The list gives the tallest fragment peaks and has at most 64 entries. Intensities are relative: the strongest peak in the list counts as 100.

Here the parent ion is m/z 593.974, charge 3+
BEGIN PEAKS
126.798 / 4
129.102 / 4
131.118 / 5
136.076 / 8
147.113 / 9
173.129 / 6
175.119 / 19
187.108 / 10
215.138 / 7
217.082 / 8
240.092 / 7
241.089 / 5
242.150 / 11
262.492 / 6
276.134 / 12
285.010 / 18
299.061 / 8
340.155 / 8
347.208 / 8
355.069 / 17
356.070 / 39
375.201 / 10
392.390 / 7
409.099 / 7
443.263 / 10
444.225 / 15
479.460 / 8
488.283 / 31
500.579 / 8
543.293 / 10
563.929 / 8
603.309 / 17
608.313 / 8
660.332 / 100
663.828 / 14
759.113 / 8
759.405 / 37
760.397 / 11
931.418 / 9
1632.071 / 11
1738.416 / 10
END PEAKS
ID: AGFVSVMSELVGDIAER - 90%
Molecular formula: C77H126N20O26S
Share of listed intensity explained: 50%
Bond coverage: 7 of 16
Fragment matches: 660.332 (y6), 759.405 (y7), 488.283 (y4), 175.119 (y1), 603.309 (y5), 444.225 (b5-H2O), 276.134 (b3), 543.293 (b6-H2O), 375.201 (b4), 187.108 (internal VS), 217.082 (internal SE), 347.208 (a4)

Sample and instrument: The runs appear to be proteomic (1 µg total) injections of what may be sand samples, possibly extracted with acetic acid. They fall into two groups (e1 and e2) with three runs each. Digestion: trypsin. The peptide ions were fragmented by HCD.